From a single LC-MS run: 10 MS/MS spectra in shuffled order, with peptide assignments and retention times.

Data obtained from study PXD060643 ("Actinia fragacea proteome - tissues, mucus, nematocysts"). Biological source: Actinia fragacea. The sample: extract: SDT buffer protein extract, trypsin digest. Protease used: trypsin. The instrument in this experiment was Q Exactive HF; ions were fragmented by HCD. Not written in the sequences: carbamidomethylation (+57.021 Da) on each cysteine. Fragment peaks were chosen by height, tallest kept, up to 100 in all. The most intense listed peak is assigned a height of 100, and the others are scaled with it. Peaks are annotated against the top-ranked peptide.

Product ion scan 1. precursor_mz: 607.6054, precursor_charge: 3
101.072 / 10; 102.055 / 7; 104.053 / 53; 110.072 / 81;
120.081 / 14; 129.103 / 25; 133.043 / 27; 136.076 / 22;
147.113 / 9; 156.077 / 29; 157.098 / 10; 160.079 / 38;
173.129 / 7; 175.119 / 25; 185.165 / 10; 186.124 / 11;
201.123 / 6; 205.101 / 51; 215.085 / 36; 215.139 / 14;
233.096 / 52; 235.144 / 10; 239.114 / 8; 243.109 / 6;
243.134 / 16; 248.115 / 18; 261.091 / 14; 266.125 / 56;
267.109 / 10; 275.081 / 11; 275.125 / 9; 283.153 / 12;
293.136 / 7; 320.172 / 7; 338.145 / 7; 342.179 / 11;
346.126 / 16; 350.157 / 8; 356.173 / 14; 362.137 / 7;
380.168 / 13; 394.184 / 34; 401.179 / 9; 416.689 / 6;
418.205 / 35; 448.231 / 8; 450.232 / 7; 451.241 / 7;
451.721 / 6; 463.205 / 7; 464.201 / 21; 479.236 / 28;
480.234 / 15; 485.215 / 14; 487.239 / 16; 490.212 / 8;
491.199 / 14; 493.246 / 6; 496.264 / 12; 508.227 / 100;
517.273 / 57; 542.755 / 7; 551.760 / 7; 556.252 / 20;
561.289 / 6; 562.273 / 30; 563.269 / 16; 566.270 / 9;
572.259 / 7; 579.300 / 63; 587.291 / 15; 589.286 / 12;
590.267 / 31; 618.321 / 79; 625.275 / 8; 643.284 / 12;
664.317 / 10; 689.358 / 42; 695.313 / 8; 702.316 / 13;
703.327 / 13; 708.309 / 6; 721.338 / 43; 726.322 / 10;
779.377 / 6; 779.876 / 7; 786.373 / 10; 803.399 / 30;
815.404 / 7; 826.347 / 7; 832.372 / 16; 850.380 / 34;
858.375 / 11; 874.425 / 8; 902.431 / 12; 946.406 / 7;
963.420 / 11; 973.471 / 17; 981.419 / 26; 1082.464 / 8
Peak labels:
175.119 y1
418.205 y3
517.273 y4
618.321 y5
689.358 y6
803.399 y7
356.173 b3
485.215 b4
243.109 b4(2+)
556.252 b5
643.284 b6
858.375 b8
401.179 y3-NH3
786.373 y7-NH3
946.406 y8-NH3
625.275 b6-H2O
726.322 b7-H2O
338.145 internal AHE
102.055 imm. E
110.072 imm. H
120.081 imm. F
133.043 imm. C(cam)
Putative peptide: FAHEASTNCNATVNER, probability 0.99
RT (min): 14.1

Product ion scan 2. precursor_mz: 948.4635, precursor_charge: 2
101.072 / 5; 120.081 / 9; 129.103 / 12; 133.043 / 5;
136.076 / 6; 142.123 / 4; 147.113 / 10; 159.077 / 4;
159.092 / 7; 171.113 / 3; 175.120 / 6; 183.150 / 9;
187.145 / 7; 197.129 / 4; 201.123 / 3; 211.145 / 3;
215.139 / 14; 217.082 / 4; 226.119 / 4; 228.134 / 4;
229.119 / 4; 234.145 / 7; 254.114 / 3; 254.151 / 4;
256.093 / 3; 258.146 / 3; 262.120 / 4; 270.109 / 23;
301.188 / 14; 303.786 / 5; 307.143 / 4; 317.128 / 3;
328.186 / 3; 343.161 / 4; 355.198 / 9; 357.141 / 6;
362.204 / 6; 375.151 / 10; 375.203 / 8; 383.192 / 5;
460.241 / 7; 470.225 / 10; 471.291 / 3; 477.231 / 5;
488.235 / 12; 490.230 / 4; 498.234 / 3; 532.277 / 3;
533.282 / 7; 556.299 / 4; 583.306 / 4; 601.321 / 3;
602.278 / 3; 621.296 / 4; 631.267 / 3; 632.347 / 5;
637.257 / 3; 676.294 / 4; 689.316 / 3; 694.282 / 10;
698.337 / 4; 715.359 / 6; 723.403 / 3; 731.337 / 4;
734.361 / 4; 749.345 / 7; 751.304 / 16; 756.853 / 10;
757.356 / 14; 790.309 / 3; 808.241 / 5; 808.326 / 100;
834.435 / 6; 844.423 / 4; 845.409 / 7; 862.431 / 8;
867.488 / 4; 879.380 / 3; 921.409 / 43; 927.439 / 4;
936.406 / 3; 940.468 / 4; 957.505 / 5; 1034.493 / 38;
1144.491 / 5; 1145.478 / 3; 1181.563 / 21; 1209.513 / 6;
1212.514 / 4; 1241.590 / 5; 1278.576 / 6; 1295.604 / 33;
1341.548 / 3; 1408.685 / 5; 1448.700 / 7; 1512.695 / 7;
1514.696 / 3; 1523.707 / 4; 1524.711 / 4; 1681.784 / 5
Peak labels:
147.113 y1
234.145 y2
362.204 y3
477.231 y4
637.257 y5
694.282 y6
751.304 y7
808.326 y8
921.409 y9
1034.493 y10
1181.563 y11
1295.604 y12
1408.685 y13
1523.707 y14
1681.784 y16
215.139 b2
488.235 b5
601.321 b6
715.359 b7
862.431 b8
129.103 y1-H2O
790.309 y8-H2O
1278.576 y12-NH3
197.129 b2-H2O
254.151 b3-H2O
355.198 b4-H2O
470.225 b5-H2O
583.306 b6-H2O
698.337 b7-NH3
844.423 b8-H2O
845.409 b8-NH3
957.505 b9-H2O
187.145 a2
460.241 a5
834.435 a8
159.077 internal TG
171.113 internal IG
201.123 internal DI-CO
217.082 internal TD
228.134 internal IN
229.119 internal DI
262.120 internal NF
343.161 internal DIN
375.151 internal TGTD
375.203 internal INF
490.230 internal DINF
101.072 imm. Q
120.081 imm. F
133.043 imm. C(cam)
1524.711 y14 M+1
Putative peptide: ITGTDINFLIGGGCDQSK, probability 0.99
RT (min): 62.6

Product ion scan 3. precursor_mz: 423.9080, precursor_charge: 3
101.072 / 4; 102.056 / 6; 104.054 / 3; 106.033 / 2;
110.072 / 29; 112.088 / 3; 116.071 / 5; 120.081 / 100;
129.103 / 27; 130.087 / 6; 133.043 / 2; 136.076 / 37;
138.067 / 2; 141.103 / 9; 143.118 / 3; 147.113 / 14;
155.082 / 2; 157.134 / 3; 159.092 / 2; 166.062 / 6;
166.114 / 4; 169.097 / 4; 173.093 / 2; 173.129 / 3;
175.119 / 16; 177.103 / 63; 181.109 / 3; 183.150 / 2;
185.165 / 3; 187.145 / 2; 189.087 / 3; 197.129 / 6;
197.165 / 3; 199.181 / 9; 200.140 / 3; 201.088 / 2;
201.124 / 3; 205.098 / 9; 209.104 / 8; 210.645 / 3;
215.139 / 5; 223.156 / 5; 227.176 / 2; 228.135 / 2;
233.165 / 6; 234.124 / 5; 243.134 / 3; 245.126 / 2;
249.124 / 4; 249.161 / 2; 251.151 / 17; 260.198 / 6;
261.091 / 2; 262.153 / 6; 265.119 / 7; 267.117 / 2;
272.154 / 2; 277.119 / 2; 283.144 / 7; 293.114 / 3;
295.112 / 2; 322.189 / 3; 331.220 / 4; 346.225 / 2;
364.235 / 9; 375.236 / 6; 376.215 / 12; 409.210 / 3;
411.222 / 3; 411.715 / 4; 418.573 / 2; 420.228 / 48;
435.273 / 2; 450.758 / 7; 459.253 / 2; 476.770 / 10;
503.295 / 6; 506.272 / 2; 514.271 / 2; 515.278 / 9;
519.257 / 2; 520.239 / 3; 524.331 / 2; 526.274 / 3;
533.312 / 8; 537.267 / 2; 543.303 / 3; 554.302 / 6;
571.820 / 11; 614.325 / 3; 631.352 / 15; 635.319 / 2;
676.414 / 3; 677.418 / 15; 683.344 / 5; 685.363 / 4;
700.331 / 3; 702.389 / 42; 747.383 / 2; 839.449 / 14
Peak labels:
175.119 y1
262.153 y2
375.236 y3
503.295 y4
631.352 y5
702.389 y6
839.449 y7
420.228 y7(2+)
476.770 y8(2+)
533.312 y9(2+)
205.098 b2
245.126 y2-NH3
614.325 y5-NH3
685.363 y6-NH3
411.222 y7-H2O(2+)
411.715 y7-NH3(2+)
177.103 a2
173.129 internal IS-CO
181.109 internal HA-CO
199.181 internal IL-CO
201.124 internal IS
209.104 internal HA
223.156 internal LH-CO
227.176 internal IL
251.151 internal LH
322.189 internal LHA
364.235 internal ILH
435.273 internal ILHA
101.072 imm. Q
110.072 imm. H
112.088 imm. R-NH3
120.081 imm. F
Putative peptide: GFILHAQQISR, probability 0.99
RT (min): 30.0

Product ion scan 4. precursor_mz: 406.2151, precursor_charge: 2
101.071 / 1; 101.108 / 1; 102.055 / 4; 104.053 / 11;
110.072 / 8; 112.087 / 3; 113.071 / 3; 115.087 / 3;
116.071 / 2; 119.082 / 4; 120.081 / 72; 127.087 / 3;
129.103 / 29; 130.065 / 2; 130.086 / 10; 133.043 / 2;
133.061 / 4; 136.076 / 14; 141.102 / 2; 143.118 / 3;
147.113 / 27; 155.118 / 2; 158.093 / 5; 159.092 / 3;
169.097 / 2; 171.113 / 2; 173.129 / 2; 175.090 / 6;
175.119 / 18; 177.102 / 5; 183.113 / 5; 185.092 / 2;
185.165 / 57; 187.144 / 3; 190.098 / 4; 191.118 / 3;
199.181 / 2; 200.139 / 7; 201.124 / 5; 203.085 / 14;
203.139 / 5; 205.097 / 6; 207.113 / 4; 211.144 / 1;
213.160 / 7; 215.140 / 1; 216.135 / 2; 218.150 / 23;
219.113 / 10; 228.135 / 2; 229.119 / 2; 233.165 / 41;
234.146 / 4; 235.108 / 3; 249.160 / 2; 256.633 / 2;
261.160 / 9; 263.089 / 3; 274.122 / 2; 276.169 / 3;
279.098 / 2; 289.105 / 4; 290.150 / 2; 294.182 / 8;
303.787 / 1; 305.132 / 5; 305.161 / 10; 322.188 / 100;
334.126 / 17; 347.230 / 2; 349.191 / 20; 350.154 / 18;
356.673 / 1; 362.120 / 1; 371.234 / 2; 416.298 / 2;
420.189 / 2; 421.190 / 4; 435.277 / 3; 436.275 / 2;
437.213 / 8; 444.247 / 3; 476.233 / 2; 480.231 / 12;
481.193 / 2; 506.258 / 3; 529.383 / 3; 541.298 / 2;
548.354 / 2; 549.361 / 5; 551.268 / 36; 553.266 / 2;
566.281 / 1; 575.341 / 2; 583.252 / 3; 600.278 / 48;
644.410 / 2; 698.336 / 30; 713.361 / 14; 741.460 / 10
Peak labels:
147.113 y1
218.150 y2
349.191 y3
480.231 y4
551.268 y5
698.336 y6
261.160 b2
129.103 y1-H2O
130.086 y1-NH3
200.139 y2-H2O
201.124 y2-NH3
233.165 a2
334.126 internal AMM
350.154 internal FAM
481.193 internal FAMM
101.108 imm. K
104.053 imm. M
120.081 imm. F
Putative peptide: IFAMMAK, probability 0.99
RT (min): 34.5

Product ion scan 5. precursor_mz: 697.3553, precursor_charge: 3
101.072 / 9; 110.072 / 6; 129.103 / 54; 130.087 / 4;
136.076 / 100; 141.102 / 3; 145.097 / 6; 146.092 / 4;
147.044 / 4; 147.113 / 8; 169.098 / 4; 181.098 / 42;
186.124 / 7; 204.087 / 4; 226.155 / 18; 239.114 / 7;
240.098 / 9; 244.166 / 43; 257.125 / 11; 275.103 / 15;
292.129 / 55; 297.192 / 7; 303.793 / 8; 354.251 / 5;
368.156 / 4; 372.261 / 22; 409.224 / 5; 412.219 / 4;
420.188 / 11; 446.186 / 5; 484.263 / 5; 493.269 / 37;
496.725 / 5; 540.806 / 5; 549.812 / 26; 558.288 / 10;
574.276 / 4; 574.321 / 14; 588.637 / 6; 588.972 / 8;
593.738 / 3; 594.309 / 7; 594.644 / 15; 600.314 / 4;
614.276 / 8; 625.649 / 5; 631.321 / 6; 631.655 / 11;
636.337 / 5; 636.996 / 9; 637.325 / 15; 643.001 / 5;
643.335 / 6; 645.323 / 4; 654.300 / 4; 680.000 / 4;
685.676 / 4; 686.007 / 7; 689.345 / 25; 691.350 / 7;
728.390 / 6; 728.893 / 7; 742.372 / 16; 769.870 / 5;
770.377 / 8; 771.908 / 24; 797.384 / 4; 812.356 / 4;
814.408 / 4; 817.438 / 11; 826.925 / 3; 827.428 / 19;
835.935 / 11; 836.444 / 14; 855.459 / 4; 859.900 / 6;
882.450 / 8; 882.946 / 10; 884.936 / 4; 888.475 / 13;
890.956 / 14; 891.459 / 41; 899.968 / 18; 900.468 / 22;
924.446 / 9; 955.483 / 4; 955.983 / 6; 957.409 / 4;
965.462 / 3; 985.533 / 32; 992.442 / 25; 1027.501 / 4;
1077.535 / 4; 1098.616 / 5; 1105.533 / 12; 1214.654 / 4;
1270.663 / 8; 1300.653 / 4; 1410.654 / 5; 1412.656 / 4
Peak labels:
147.113 y1
244.166 y2
372.261 y3
574.321 y5
689.345 y6
817.438 y7
409.224 y7(2+)
888.475 y8
985.533 y9
493.269 y9(2+)
1098.616 y10
549.812 y10(2+)
1270.663 y12
728.390 y14(2+)
771.908 y15(2+)
835.935 y16(2+)
899.968 y17(2+)
600.314 y17(3+)
643.001 y18(3+)
292.129 b2
420.188 b3
992.442 b9
496.725 b9(2+)
1105.533 b10
859.900 b16(2+)
129.103 y1-H2O
130.087 y1-NH3
226.155 y2-H2O
354.251 y3-H2O
484.263 y9-H2O(2+)
540.806 y10-H2O(2+)
826.925 y16-H2O(2+)
827.428 y16-NH3(2+)
890.956 y17-H2O(2+)
891.459 y17-NH3(2+)
955.483 y18-NH3(2+)
275.103 b2-NH3
1077.535 a10
691.350 precursor-H2O(3+)
141.102 internal PA-CO
169.098 internal PA
186.124 internal GK
257.125 internal QQ
297.192 internal PAK
412.219 internal PAKD
446.186 internal KDSD
614.276 internal PAKDSD
101.072 imm. Q
136.076 imm. Y
643.335 y18(3+) M+1
728.893 y14(2+) M+1
836.444 y16(2+) M+1
900.468 y17(2+) M+1
955.983 y18-NH3(2+) M+1
Putative peptide: YQQQSGKGDLPAKDSDKPK, probability 0.99
RT (min): 8.6

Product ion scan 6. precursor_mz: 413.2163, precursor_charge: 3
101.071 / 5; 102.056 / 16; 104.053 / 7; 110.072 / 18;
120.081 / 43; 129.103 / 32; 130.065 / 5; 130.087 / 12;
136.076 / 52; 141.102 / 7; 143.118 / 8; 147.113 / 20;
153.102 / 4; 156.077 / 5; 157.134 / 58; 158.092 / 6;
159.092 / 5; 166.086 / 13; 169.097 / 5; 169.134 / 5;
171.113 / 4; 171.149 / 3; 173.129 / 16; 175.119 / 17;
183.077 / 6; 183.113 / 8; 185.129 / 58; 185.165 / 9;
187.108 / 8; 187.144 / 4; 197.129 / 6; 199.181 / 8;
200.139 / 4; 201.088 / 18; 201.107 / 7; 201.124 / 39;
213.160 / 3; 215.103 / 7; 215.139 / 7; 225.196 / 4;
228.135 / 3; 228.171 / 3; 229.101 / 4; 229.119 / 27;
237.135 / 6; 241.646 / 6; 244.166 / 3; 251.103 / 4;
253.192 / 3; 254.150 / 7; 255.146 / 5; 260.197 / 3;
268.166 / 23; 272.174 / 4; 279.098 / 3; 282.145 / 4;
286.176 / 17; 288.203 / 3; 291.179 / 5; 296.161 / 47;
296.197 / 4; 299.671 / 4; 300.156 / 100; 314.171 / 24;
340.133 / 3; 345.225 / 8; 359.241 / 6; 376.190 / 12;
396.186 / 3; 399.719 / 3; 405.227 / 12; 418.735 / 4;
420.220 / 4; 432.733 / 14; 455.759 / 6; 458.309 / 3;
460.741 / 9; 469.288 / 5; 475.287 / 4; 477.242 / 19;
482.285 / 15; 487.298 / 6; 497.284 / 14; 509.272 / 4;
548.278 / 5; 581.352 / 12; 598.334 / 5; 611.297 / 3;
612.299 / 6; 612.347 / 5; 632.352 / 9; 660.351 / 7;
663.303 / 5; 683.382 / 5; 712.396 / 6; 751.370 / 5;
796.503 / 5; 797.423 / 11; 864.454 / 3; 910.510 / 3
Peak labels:
175.119 y1
345.225 y3
482.285 y4
241.646 y4(2+)
581.352 y5
291.179 y5(2+)
712.396 y6
405.227 y7(2+)
300.156 b3
158.092 y1-NH3
460.741 y8-H2O(2+)
282.145 b3-H2O
102.056 a1
104.053 imm. M
110.072 imm. H
Putative peptide: EGIEPMVHAVR, probability 0.99
RT (min): 28.4

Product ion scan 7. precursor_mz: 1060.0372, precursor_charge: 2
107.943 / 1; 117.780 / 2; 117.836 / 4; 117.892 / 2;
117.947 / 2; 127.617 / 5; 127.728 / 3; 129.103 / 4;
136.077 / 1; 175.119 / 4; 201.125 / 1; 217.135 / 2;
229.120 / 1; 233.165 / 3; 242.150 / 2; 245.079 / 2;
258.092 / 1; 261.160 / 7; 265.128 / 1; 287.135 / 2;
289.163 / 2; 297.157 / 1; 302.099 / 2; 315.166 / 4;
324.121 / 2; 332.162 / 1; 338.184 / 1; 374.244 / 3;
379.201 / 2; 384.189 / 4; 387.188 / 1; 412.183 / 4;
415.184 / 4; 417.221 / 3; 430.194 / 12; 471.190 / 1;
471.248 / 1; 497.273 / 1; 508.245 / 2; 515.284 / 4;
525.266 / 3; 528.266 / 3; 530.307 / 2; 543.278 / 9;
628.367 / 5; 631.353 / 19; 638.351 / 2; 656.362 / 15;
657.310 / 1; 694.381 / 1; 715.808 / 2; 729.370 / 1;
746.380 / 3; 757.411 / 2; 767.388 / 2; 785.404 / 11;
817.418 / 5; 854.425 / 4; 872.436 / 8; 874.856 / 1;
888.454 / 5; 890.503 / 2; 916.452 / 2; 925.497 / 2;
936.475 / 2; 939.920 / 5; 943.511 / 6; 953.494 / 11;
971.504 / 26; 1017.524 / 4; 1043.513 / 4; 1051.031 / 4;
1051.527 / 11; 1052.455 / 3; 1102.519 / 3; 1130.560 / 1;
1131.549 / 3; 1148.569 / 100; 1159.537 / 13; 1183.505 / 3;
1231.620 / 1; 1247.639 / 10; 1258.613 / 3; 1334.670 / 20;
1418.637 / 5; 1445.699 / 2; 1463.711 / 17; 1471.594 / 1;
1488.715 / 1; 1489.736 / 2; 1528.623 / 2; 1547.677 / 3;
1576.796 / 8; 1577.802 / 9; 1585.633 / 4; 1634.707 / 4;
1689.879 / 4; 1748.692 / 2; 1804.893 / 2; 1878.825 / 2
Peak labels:
175.119 y1
289.163 y2
417.221 y3
530.307 y4
631.353 y5
746.380 y6
817.418 y7
888.454 y8
1148.569 y10
1247.639 y11
1334.670 y12
1463.711 y13
1576.796 y14
1689.879 y15
1804.893 y16
315.166 b3
430.194 b4
543.278 b5
656.362 b6
785.404 b7
872.436 b8
971.504 b9
1231.620 b11
1488.715 b14
1130.560 y10-H2O
1131.549 y10-NH3
1445.699 y13-H2O
297.157 b3-H2O
412.183 b4-H2O
525.266 b5-H2O
638.351 b6-H2O
767.388 b7-H2O
854.425 b8-H2O
953.494 b9-H2O
515.284 a5
628.367 a6
757.411 a7
943.511 a9
1051.031 precursor-H2O(2+)
201.125 internal DL-CO
229.120 internal DL
242.150 internal IQ
245.079 internal ED
302.099 internal GED
332.162 internal PYA
415.184 internal GEDL
471.248 internal EDLL
136.077 imm. Y
1577.802 y14 M+1
Putative peptide: KGEDLLESVPYAADTIQNR, probability 0.99
RT (min): 55.4

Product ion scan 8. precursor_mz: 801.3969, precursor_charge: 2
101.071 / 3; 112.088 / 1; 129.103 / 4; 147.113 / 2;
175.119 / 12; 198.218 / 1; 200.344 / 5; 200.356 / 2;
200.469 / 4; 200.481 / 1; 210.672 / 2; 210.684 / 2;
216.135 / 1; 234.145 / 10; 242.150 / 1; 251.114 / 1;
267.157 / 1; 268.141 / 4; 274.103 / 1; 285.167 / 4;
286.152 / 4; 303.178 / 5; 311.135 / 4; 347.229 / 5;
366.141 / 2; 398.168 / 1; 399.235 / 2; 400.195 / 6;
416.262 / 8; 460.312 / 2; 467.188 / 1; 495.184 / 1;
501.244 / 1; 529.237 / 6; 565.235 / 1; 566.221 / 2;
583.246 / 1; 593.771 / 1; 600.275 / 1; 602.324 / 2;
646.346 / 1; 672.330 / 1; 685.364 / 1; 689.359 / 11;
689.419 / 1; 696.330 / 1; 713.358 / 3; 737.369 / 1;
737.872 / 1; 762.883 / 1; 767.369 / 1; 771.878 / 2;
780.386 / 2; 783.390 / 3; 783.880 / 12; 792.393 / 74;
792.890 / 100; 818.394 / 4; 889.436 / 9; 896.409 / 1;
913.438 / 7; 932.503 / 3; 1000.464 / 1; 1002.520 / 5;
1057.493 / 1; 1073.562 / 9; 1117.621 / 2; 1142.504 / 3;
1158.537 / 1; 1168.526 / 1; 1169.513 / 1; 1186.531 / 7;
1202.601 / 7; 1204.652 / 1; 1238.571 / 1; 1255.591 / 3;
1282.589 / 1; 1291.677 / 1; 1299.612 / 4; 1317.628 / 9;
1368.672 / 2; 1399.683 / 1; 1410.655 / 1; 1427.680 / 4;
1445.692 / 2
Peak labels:
175.119 y1
303.178 y2
416.262 y3
602.324 y5
689.359 y6
818.394 y7
889.436 y8
1002.520 y9
1073.562 y10
1202.601 y11
1317.628 y12
737.369 y13(2+)
285.167 b2
400.195 b3
529.237 b4
600.275 b5
713.358 b6
913.438 b8
1000.464 b9
1057.493 b10
1186.531 b11
593.771 b11(2+)
1299.612 b12
1427.680 b13
286.152 y2-NH3
399.235 y3-NH3
672.330 y6-NH3
267.157 b2-H2O
268.141 b2-NH3
583.246 b5-NH3
696.330 b6-NH3
767.369 b7-NH3
896.409 b8-NH3
1168.526 b11-H2O
1169.513 b11-NH3
1282.589 b12-NH3
1410.655 b13-NH3
101.071 a1
501.244 a4
685.364 a6
1158.537 a11
1399.683 a13
792.393 precursor-H2O(2+)
792.890 precursor-NH3(2+)
242.150 internal LQ
274.103 internal ESG
112.088 imm. R-NH3
737.872 y13(2+) M+1
Putative peptide: QRDEALAESGELQR, probability 0.99
RT (min): 20.6

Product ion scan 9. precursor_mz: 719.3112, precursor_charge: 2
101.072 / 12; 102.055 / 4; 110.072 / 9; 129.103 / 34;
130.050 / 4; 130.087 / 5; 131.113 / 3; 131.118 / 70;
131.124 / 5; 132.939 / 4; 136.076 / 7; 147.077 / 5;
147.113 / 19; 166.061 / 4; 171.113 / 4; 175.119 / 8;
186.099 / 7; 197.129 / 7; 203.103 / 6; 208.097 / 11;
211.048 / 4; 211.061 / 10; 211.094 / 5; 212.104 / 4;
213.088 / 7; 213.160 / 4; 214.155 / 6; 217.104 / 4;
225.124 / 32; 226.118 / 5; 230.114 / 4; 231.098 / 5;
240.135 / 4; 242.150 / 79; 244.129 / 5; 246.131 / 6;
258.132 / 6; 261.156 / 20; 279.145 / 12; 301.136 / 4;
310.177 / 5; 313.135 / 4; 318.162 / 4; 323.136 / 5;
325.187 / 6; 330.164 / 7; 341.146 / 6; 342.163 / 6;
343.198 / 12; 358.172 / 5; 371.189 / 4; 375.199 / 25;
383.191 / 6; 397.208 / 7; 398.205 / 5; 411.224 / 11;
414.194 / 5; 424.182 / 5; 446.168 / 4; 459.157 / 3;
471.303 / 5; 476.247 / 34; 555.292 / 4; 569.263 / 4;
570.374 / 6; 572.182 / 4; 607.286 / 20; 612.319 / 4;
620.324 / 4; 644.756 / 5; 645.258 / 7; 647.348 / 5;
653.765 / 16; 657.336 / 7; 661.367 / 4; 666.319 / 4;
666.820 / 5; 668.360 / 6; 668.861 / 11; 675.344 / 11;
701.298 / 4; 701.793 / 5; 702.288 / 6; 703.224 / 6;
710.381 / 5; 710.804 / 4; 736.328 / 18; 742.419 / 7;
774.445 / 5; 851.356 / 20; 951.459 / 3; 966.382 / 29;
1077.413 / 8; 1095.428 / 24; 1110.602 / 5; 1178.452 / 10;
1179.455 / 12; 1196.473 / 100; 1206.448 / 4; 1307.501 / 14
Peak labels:
147.113 y1
261.156 y2
375.199 y3
476.247 y4
607.286 y5
736.328 y6
851.356 y7
966.382 y8
1095.428 y9
1196.473 y10
242.150 b2
343.198 b3
702.288 b6
129.103 y1-H2O
130.087 y1-NH3
244.129 y2-NH3
358.172 y3-NH3
1077.413 y9-H2O
1179.455 y10-NH3
1307.501 y11-NH3
653.765 y11-H2O(2+)
225.124 b2-NH3
325.187 b3-H2O
214.155 a2
710.804 precursor-NH3(2+)
203.103 internal TE-CO
212.104 internal QT-H2O
213.088 internal TE-H2O
230.114 internal QT
231.098 internal TE
101.072 imm. Q
102.055 imm. E
Putative peptide: LQTEDDEMTNNK, probability 0.99
RT (min): 16.4

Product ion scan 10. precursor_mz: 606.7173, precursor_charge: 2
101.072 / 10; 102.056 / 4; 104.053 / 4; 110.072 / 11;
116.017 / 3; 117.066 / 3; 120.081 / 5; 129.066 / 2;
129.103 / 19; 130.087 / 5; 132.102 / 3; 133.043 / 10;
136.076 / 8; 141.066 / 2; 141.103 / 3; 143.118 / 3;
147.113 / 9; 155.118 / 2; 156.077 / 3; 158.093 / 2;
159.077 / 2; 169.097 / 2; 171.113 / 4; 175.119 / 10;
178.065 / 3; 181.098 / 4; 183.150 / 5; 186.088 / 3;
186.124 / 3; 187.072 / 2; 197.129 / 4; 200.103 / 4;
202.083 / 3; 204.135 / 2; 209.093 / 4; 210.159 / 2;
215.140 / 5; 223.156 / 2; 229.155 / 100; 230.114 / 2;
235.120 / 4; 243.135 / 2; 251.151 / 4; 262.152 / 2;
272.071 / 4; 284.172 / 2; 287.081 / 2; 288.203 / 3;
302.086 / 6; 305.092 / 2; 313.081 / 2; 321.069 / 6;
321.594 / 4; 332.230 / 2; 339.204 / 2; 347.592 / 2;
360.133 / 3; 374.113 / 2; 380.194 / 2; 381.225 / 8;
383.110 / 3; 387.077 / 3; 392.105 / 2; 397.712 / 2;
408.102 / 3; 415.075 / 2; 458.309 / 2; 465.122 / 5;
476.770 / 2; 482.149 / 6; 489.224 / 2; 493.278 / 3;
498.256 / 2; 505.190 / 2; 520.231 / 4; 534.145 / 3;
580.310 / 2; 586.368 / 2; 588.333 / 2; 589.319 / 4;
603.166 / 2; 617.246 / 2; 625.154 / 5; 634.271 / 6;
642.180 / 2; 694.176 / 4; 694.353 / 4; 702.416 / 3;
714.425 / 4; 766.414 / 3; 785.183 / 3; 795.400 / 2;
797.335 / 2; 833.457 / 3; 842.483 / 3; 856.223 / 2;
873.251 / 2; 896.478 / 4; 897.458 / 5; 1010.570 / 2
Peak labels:
132.102 y1
229.155 y2
321.069 b2
408.102 b3
465.122 b4
625.154 b5
785.183 b6
856.223 b7
339.204 y3-H2O
133.043 a1
287.081 internal CSG-H2O
305.092 internal CSG
360.133 internal CAQ
392.105 internal CCA
101.072 imm. Q
Putative peptide: CCSGCCAQPI, probability 0.99
Another precursor seems to contribute: ELQQQQAVLR (2+), giving y1 175.119, b2 243.135, y2 288.203, y4 458.309, y5 586.368, y6 714.425, y7 842.483
RT (min): 23.2